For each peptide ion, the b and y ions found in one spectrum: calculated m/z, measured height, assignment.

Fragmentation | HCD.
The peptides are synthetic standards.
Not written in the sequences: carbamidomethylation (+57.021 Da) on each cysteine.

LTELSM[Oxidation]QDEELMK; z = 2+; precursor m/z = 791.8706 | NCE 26
[147.113, 26] (y1);[215.139, 32] (b2);[278.153, 17] (y2);[344.182, 47] (b3);[391.237, 16] (y3);[457.266, 16] (b4);[620.283, 17] (y10²⁺);[735.329, 20] (y12²⁺);[764.349, 18] (y6);[892.408, 29] (y7)
[1039.443, 41] (y8);[1126.475, 100] (y9);[1239.560, 39] (y10);[1368.602, 17] (y11)

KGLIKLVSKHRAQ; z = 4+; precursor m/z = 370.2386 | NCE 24
[147.076, 11] (y1);[171.096, 1] (y4³⁺);[186.124, 2] (b2);[218.114, 6] (y2);[256.140, 82] (y4²⁺);[270.697, 1] (b5²⁺);[275.828, 1] (y7³⁺);[299.208, 17] (b3);[313.523, 42] (y8³⁺);[320.188, 12] (y5²⁺)
[323.227, 2] (b9³⁺);[327.239, 7] (b6²⁺);[356.221, 14] (y9³⁺);[363.704, 67] (y6²⁺);[368.913, 1] (b10³⁺);[374.215, 23] (y3);[376.773, 2] (b7²⁺);[393.916, 7] (y10³⁺);[412.292, 28] (b4);[413.238, 100] (y7²⁺)
[420.289, 1] (b8²⁺);[420.947, 2] (b11³⁺);[431.610, 5] (y11³⁺);[444.626, 5] (b12³⁺);[450.617, 85] (y12³⁺);[469.780, 98] (y8²⁺);[484.337, 4] (b9²⁺);[511.274, 39] (y4);[533.828, 22] (y9²⁺);[540.387, 10] (b5)
[590.370, 8] (y10²⁺);[639.369, 4] (y5);[653.471, 1] (b6);[726.401, 12] (y6);[752.539, 1] (b7);[825.469, 2] (y7);[839.571, 2] (b8);[938.553, 1] (y8)

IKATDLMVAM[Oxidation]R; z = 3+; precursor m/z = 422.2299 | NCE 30
[175.119, 34] (y1);[242.186, 9] (b2);[246.634, 6] (y4²⁺);[312.154, 3] (y5²⁺);[322.154, 11] (y2);[387.215, 3] (b7²⁺);[393.191, 89] (y3);[492.260, 100] (y4);[529.298, 34] (b5);[623.300, 20] (y5)
[642.382, 38] (b6);[773.423, 17] (b7)

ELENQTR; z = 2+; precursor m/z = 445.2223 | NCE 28
[175.119, 24] (y1);[243.134, 20] (b2);[276.167, 43] (y2);[380.701, 8] (y6²⁺);[404.225, 30] (y3);[518.268, 76] (y4);[647.311, 100] (y5)

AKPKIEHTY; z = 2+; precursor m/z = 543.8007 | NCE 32
[182.081, 6] (y1);[200.139, 23] (b2);[283.129, 18] (y2);[420.188, 14] (y3);[444.235, 47] (y7²⁺);[508.282, 5] (y8²⁺);[549.230, 7] (y4);[662.314, 12] (y5);[790.409, 8] (y6);[804.473, 9] (b7)
[887.462, 100] (y7)

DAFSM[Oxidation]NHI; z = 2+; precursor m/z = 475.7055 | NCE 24
[132.102, 2] (y1);[187.071, 36] (b2);[265.623, 1] (y4²⁺);[269.161, 4] (y2);[309.139, 3] (y5²⁺);[334.140, 10] (b3);[382.673, 100] (y6²⁺);[410.158, 1] (b7²⁺);[418.192, 5] (y7²⁺);[421.172, 2] (b4)
[530.239, 15] (y4);[617.271, 96] (y5);[764.340, 63] (y6);[819.309, 1] (b7)

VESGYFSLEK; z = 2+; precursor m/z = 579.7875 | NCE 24
[147.113, 3] (y1);[229.118, 62] (b2);[276.155, 2] (y2);[316.150, 5] (b3);[373.172, 1] (b4);[389.239, 2] (y3);[393.705, 1] (y6²⁺);[422.216, 1] (y7²⁺);[465.732, 2] (y8²⁺);[476.271, 5] (y4)
[530.253, 2] (y9²⁺);[536.235, 1] (b5);[623.340, 10] (y5);[683.304, 1] (b6);[770.336, 1] (b7);[786.403, 5] (y6);[843.425, 12] (y7);[883.420, 1] (b8);[930.457, 100] (y8);[1012.462, 1] (b9)
[1059.499, 14] (y9)

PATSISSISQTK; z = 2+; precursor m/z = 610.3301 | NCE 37
[147.113, 15] (y1);[169.097, 100] (b2);[248.160, 35] (y2);[270.145, 56] (b3);[357.177, 33] (b4);[376.219, 14] (y3);[463.251, 84] (y4);[470.261, 6] (b5);[557.293, 3] (b6);[576.335, 19] (y5)
[644.325, 2] (b7);[663.367, 32] (y6);[750.399, 67] (y7);[863.483, 19] (y8);[950.515, 24] (y9);[1051.563, 31] (y10);[1122.600, 16] (y11)

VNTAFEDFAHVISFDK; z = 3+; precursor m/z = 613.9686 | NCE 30
[147.113, 19] (y1);[214.119, 50] (b2);[262.140, 19] (y2);[315.166, 16] (b3);[409.208, 6] (y3);[423.229, 14] (y7²⁺);[496.240, 32] (y4);[532.282, 12] (y9²⁺);[589.796, 19] (y10²⁺);[609.324, 23] (y5)
[654.317, 30] (y11²⁺);[708.393, 32] (y6);[727.851, 100] (y12²⁺);[763.370, 43] (y13²⁺);[813.894, 49] (y14²⁺);[845.452, 27] (y7);[870.915, 16] (y15²⁺);[916.489, 17] (y8);[1063.557, 12] (y9);[1178.584, 13] (y10)
[1307.627, 13] (y11);[1454.695, 6] (y12)

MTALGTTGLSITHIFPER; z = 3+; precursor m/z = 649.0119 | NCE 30
[175.119, 35] (y1);[233.095, 31] (b2);[304.133, 39] (b3);[401.214, 35] (y3);[548.283, 43] (y4);[550.298, 15] (y9²⁺);[606.840, 10] (y10²⁺);[635.351, 26] (y11²⁺);[661.367, 21] (y5);[685.875, 39] (y12²⁺)
[736.399, 26] (y13²⁺);[764.910, 100] (y14²⁺);[798.426, 18] (y6);[821.452, 38] (y15²⁺);[846.439, 14] (b9);[856.970, 30] (y16²⁺);[899.473, 36] (y7);[1099.589, 26] (y9);[1269.695, 14] (y11)

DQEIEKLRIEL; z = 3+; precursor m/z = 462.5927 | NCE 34
[132.102, 100] (y1);[244.093, 57] (b2);[373.135, 14] (b3);[386.258, 26] (y6²⁺);[450.779, 26] (y7²⁺);[507.321, 39] (y8²⁺);[530.330, 50] (y4);[571.843, 51] (y9²⁺);[635.872, 20] (y10²⁺);[643.414, 75] (y5)
[771.509, 49] (y6);[900.551, 53] (y7);[1013.635, 5] (y8)

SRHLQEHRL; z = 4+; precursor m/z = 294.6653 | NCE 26
[191.103, 41] (b3²⁺);[213.135, 40] (y3²⁺);[244.140, 73] (b2);[288.203, 78] (y2);[311.507, 31] (y7³⁺);[311.675, 35] (b5²⁺);[341.685, 23] (y5²⁺);[381.199, 100] (b3);[398.227, 19] (y6²⁺);[425.262, 75] (y3)
[494.283, 45] (b4);[554.305, 52] (y4);[682.363, 30] (y5)

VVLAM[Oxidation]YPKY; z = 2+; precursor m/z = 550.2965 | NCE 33
[182.081, 6] (y1);[199.144, 81] (b2);[310.176, 15] (y2);[312.228, 8] (b3);[359.167, 2] (y5²⁺);[383.265, 2] (b4);[394.686, 2] (y6²⁺);[407.229, 97] (y3);[451.228, 7] (y7²⁺);[500.762, 1] (y8²⁺)
[530.301, 2] (b5);[570.292, 25] (y4);[693.364, 1] (b6);[717.328, 21] (y5);[788.365, 48] (y6);[901.449, 100] (y7);[1000.517, 11] (y8)